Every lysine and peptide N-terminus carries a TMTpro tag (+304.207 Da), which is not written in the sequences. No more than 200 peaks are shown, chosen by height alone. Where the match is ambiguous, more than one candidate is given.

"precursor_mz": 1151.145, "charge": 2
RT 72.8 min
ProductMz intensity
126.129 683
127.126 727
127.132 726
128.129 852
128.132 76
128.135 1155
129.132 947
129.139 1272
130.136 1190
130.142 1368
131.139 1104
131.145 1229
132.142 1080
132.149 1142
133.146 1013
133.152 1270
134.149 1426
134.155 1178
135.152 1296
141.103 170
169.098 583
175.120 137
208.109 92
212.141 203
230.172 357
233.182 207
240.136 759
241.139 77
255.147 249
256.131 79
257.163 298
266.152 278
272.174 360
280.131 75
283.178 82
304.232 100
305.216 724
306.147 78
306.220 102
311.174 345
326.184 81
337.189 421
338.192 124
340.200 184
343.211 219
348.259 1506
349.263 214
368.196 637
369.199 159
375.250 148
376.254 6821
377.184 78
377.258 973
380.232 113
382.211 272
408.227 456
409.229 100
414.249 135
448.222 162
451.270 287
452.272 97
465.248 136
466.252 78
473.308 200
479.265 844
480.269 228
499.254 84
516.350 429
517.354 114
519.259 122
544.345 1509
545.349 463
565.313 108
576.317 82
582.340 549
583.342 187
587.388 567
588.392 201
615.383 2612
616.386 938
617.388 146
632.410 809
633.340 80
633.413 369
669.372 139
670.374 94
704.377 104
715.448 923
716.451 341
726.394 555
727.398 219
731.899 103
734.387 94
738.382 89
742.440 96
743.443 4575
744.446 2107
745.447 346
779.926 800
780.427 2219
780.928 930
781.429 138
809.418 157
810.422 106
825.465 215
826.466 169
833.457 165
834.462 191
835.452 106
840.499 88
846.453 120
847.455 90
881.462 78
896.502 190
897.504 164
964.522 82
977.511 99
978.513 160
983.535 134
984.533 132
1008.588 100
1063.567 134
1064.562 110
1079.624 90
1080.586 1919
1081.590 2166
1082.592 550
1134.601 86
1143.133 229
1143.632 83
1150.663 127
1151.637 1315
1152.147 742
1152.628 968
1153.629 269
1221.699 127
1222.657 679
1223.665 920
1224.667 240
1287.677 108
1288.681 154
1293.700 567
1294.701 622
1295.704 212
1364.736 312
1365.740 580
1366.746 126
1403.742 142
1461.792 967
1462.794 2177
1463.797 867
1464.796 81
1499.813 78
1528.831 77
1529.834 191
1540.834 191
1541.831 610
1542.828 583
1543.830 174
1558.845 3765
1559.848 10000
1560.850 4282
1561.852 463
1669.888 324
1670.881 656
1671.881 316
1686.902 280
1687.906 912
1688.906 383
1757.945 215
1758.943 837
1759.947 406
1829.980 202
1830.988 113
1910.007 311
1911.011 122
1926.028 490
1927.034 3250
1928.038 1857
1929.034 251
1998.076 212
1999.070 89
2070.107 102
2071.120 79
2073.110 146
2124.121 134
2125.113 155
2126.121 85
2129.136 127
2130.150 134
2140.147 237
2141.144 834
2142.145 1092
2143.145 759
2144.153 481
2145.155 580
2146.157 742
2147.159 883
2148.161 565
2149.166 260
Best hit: APAAQPPAAAAPSAVGSPAAAPR, 0.99
Formula: C95[13C]7H166N28[15N]2O30 | Calculated mass: 2300.2562 Da | Bonds covered: 21 of 22 | Residues whose order the peaks leave open: P18-A19
Fragment matches:
126.129 reporter ion
127.126 reporter ion
127.132 reporter ion
128.129 reporter ion
128.132 reporter ion
128.135 reporter ion
129.132 reporter ion
129.139 reporter ion
130.136 reporter ion
130.142 reporter ion
131.139 reporter ion
131.145 reporter ion
132.142 reporter ion
132.149 reporter ion
133.146 reporter ion
133.152 reporter ion
134.149 reporter ion
134.155 reporter ion
135.152 reporter ion
141.103 internal-PA-CO
169.098 internal-PA
175.120 y1
240.136 internal-PAA
241.139 internal-PAA iso1
255.147 y2-NH3
256.131 internal-APS
266.152 internal-PPA
272.174 y2
305.216 whole tag
306.220 whole tag iso1
311.174 internal-PAAA
326.184 y3-NH3
337.189 internal-PPAA
338.192 internal-PPAA iso1
343.211 y3
348.259 a1
349.263 a1 iso1
368.196 internal-PAAQ
369.199 internal-PAAQ iso1
376.254 b1
377.258 b1 iso1
382.211 internal-PAAAA
408.227 internal-PPAAA
409.229 internal-PPAAA iso1
414.249 y4
465.248 internal-PAAQP
466.252 internal-PAAQP iso1
473.308 b2
479.265 internal-PPAAAA
480.269 internal-PPAAAA iso1
499.254 internal-PSAVGS
516.350 a3
517.354 a3 iso1
544.345 b3
545.349 b3 iso1
565.313 y6-NH3
576.317 y13++
582.340 y6
583.342 y6 iso1
587.388 a4
588.392 a4 iso1
615.383 b4
616.386 b4 iso1
617.388 b4 iso2
669.372 y7
670.374 y7 iso1
715.448 a5
716.451 a5 iso1
726.394 y8
727.398 y8 iso1
743.443 b5
744.446 b5 iso1
745.447 b5 iso2
779.926 y18++
825.465 y9
826.466 y9 iso1
840.499 b6
896.502 y10
897.504 y10 iso1
983.535 y11
984.533 y11 iso1
1008.588 b8
1063.567 y12-NH3
1064.562 y12-NH3 iso1
1079.624 b9
1080.586 y12
1081.590 y12 iso1
1082.592 y12 iso2
1134.601 y13-NH3
1221.699 b11
1222.657 y14
1223.665 y14 iso1
1224.667 y14 iso2
1293.700 y15
1294.701 y15 iso1
1295.704 y15 iso2
1364.736 y16
1461.792 y17
1540.834 y18-H2O
1541.831 y18-NH3
1542.828 y18-NH3 iso1
1543.830 y18-NH3 iso2
1558.845 y18
1669.888 y19-NH3
1686.902 y19
1757.945 y20
1926.028 y22

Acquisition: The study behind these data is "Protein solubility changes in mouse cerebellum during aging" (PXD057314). This one is from Mus musculus. Tissue fractions separated on short gels, in-gel trypsin digestion, TMT 18-plex labelling, pooling, basic pH RP offline fractionation, then nano C18 RP LC-MS/MS (90 min) on Orbitrap Exploris 480 in data-dependent HCD mode. Protease for the digest: trypsin. MS instrument: Orbitrap Exploris 480 | fragmentation: HCD.